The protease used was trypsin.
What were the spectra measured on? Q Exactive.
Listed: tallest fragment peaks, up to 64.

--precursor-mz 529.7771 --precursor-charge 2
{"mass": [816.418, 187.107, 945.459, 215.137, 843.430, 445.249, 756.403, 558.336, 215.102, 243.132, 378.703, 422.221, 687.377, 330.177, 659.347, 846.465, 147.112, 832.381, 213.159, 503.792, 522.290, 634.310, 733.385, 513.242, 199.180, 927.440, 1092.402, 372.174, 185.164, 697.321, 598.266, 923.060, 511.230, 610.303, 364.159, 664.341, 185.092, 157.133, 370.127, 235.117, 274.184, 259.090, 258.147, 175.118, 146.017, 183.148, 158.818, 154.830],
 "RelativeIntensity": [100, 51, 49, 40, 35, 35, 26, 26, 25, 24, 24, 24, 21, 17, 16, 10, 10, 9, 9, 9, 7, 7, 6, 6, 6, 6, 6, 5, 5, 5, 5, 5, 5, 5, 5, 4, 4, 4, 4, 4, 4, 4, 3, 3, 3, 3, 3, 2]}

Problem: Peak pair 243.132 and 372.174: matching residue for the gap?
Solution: Gap 129.042: glutamate (E), residue mass 129.043.

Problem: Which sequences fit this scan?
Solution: IEEELGNVR [99%]

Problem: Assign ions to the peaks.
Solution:
175.12 y1 +R
274.18 y2 +V
445.25 y4 +GN
558.34 y5 +L
687.38 y6 +E
816.42 y7 +E
945.46 y8 +E
243.13 b2 +IE
372.17 b3 +E
927.44 y8-H2O
215.14 a2
259.09 int(EE)